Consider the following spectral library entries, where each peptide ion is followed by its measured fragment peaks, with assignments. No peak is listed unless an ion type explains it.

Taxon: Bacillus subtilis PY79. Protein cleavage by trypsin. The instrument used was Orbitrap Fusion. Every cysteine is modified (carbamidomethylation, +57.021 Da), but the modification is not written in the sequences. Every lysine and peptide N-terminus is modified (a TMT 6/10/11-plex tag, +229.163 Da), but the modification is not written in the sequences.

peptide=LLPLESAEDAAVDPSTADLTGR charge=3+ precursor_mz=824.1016
m/z 102.055 abundance 4 ion E immonium
m/z 159.077 abundance 5 ion internal SA
m/z 175.119 abundance 5 ion y1
m/z 185.092 abundance 2 ion internal PS
m/z 201.087 abundance 4 ion internal AE
m/z 211.145 abundance 2 ion internal LP
m/z 227.067 abundance 2 ion internal ED-H2O
m/z 230.171 abundance 12 ion intact tag
m/z 232.141 abundance 3 ion y2
m/z 245.077 abundance 4 ion internal ED
m/z 270.109 abundance 2 ion internal ESA-H2O
m/z 288.120 abundance 3 ion internal ESA
m/z 298.103 abundance 2 ion internal AED-H2O
m/z 315.260 abundance 2 ion a1
m/z 316.114 abundance 5 ion internal AED
m/z 333.189 abundance 3 ion y3
m/z 340.187 abundance 3 ion internal PLE
m/z 343.255 abundance 12 ion b1
m/z 403.146 abundance 5 ion internal SAED
m/z 428.344 abundance 2 ion a2
m/z 446.273 abundance 21 ion y4
m/z 456.339 abundance 45 ion b2
m/z 472.205 abundance 5 ion internal PSTAD
m/z 553.391 abundance 14 ion b3
m/z 561.300 abundance 6 ion y5
m/z 632.338 abundance 3 ion y6
m/z 638.482 abundance 5 ion a4
m/z 666.477 abundance 39 ion b4
m/z 733.386 abundance 5 ion y7
m/z 767.523 abundance 5 ion a5
m/z 795.519 abundance 49 ion b5
m/z 820.417 abundance 10 ion y8
m/z 864.541 abundance 42 ion b6-H2O
m/z 882.552 abundance 22 ion b6
m/z 899.460 abundance 6 ion y9-H2O
m/z 900.448 abundance 3 ion y9-NH3
m/z 917.470 abundance 100 ion y9
m/z 935.578 abundance 14 ion b7-H2O
m/z 953.589 abundance 9 ion b7
m/z 1032.497 abundance 18 ion y10
m/z 1082.630 abundance 6 ion b8
m/z 1131.565 abundance 10 ion y11
m/z 1197.656 abundance 12 ion b9
m/z 1202.600 abundance 4 ion y12
m/z 1268.694 abundance 4 ion b10
m/z 1339.730 abundance 2 ion b11
Probability correct: 0.99

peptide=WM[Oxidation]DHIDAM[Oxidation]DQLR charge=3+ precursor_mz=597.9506
m/z 110.072 abundance 52 ion H immonium
m/z 158.093 abundance 5 ion y1-NH3
m/z 175.119 abundance 18 ion y1
m/z 230.171 abundance 31 ion intact tag
m/z 271.177 abundance 4 ion y2-NH3
m/z 288.204 abundance 3 ion y2
m/z 388.256 abundance 21 ion a1
m/z 416.261 abundance 29 ion y3
m/z 499.288 abundance 8 ion b2-CH4SO
m/z 531.290 abundance 13 ion y4
m/z 563.286 abundance 7 ion b2
m/z 614.316 abundance 100 ion b3-CH4SO
m/z 678.314 abundance 32 ion b3
m/z 685.365 abundance 49 ion y6-CH4SO
m/z 749.363 abundance 8 ion y6
m/z 751.374 abundance 61 ion b4-CH4SO
m/z 787.378 abundance 77 ion a4
m/z 797.362 abundance 5 ion b4-H2O
m/z 800.391 abundance 95 ion y7-CH4SO
m/z 815.373 abundance 36 ion b4
m/z 864.389 abundance 18 ion y7
m/z 913.475 abundance 29 ion y8-CH4SO
m/z 977.474 abundance 6 ion y8
m/z 979.488 abundance 28 ion b6-CH4SO
m/z 1025.473 abundance 3 ion b6-H2O
m/z 1043.484 abundance 17 ion b6
m/z 1050.529 abundance 8 ion y9-CH4SO
m/z 1114.531 abundance 7 ion b7
Probability correct: 0.99